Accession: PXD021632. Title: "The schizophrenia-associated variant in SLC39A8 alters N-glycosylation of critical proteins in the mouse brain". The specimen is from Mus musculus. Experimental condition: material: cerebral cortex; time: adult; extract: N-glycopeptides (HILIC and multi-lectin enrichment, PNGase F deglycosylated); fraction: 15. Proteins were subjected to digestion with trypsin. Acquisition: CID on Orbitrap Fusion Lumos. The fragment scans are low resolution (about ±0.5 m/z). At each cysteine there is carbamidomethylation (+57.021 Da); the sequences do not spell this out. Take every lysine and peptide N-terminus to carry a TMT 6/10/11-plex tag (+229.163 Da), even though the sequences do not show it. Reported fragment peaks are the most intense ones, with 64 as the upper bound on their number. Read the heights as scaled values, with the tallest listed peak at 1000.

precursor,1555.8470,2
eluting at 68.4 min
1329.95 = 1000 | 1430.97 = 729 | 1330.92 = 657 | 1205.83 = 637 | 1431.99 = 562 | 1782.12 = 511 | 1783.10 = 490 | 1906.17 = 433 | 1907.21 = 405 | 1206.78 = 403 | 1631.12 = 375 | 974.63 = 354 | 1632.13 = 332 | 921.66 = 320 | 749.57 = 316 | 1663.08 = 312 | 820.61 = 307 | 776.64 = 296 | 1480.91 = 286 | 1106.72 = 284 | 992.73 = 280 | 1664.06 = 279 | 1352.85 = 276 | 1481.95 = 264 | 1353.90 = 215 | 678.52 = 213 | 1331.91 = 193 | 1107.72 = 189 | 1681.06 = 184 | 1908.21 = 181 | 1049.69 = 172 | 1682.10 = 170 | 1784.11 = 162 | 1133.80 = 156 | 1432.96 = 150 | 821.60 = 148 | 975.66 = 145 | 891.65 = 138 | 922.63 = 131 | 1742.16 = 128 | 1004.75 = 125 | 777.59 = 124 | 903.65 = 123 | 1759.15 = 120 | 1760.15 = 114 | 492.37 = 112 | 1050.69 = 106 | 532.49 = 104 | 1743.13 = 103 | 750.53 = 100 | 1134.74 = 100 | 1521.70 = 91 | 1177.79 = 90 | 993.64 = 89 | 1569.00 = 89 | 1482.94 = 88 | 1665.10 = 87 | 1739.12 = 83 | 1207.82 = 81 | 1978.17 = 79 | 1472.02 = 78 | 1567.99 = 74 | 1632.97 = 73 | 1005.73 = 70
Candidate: YVWAATAGGVFQSITPVEIDMIVGK
Estimated probability: 99%
Formula: C139[13C]8H230N30[15N]2O39S; Monoisotopic mass: 3109.6928 Da; Share of listed intensity explained: 90%; Bonds covered: 19 of 24; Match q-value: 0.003; Protein: Profilin-2 (Pfn2, Q9JJV2); Position in protein: 30-54; Species: Mus musculus; Precursor neutral mass: 3109.679 Da; Order not shown by the fragments: Y1-V2, P16-V17, M21-I22, V23-K25
Labelled peaks:
b2	492.37
y3	532.49
b3	678.52
b4	749.57
b4 M+1	750.53
y5	776.64
y5 M+1	777.59
b5	820.61
b5 M+1	821.60
y6	891.65
b6-H2O	903.65
b6	921.66
b6 M+1	922.63
b7-H2O	974.63
b7-H2O M+1	975.66
b7	992.73
b7 M+1	993.64
y7	1004.75
y7 M+1	1005.73
b8	1049.69
b8 M+1	1050.69
b9	1106.72
b9 M+1	1107.72
y8	1133.80
y8 M+1	1134.74
a10	1177.79
b10	1205.83
b10 M+1	1206.78
y10	1329.95
y10 M+1	1330.92
b11	1352.85
b11 M+1	1353.90
y11	1430.97
y11 M+1	1431.99
b12	1480.91
b12 M+1	1481.95
b13	1567.99
b13 M+1	1569.00
y13	1631.12
y13 M+1	1632.13
b14-H2O	1663.08
b14	1681.06
b14 M+1	1682.10
y14-NH3	1742.16
y14-NH3 M+1	1743.13
y14	1759.15
y14 M+1	1760.15
b15	1782.12
b15 M+1	1783.10
y15	1906.17
y15 M+1	1907.21
b17	1978.17